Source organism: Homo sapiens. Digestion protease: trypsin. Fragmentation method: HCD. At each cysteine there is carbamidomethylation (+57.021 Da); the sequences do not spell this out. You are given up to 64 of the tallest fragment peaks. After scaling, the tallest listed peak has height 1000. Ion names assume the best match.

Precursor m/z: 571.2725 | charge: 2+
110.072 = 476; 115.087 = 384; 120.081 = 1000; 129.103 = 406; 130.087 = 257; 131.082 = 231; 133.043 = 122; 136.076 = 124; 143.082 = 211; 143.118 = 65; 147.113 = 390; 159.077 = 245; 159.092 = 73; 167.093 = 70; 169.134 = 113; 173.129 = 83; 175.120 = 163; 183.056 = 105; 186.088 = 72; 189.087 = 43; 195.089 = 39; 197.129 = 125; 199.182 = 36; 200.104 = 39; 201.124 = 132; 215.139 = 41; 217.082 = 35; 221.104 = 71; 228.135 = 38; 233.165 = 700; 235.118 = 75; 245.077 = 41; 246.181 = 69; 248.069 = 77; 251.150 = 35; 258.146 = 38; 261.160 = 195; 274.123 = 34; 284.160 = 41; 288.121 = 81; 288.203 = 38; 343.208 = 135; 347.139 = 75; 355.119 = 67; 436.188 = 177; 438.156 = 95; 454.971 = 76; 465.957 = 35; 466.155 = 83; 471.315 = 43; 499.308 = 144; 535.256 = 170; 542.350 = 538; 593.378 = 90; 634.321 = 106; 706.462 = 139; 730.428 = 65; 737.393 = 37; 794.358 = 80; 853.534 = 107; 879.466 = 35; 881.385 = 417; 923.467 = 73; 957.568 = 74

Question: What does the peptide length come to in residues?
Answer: It contains 9 residues.

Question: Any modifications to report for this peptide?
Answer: No, there is none to report.

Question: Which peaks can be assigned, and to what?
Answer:
y1+: 147.113
y3+: 436.188
y4+: 535.256
y5+: 634.321
y6+: 794.358
y7+: 881.385
b2+: 261.160
y1-H2O+: 129.103
y1-NH3+: 130.087
y2-H2O+: 258.146
a2+: 233.165
internal SCV: 347.139
immonium F: 120.081
immonium C(cam): 133.043

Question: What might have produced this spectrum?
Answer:
* FLSCVVCEK, high, 99%

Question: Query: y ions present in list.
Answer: y1, y3, y4, y5, y6 and y7.

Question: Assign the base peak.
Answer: The signal at m/z 120.081 corresponds to immonium F, namely the immonium ion of phenylalanine.

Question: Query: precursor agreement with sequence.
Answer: m/z calculated: 571.2727. Resulting error: -0.3 ppm.